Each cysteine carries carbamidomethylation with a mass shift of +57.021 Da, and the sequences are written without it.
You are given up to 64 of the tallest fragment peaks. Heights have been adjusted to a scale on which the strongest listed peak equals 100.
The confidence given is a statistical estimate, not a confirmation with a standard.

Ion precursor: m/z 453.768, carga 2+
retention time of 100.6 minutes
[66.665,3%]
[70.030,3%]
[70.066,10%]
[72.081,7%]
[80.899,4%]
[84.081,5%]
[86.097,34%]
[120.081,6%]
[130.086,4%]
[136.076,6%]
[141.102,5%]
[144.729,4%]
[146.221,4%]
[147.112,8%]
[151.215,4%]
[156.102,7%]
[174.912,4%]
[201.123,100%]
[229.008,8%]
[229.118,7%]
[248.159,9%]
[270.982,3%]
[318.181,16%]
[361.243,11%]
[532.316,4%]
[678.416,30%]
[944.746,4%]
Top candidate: DIGFILTK
Assignment confidence: high, 98%
Modified residues: none; Formula: C43H71N9O12; Monoisotopic mass: 905.5222 Da; Explained intensity: 74%; Backbone bonds with an ion: 4 of 7; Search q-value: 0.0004; Protein: DNA integrity scanning protein DisA (disA, A0ABN3ZKN8); Observed mass: 905.521 Da; Stretches of unproven order: D1-I2, G3-I5
Marked peaks: a2 201.123 | immonium L/I 86.097 | y6 678.416 | IGF internal 318.181 | y3 361.243 | y2 248.159 | y1 147.112 | b2 229.118 | immonium F 120.081 | immonium K-NH3 84.081 | y1-NH3 130.086

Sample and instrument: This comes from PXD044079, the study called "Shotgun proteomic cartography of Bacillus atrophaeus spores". The sample was obtained from Bacillus atrophaeus ATCC 9372. Sample conditions: strain: ATCC 9372; material: spores; extract: SDS-PAGE single band, trypsin digest. Proteins were proteolysed with trypsin. Spectrometer: Q Exactive HF.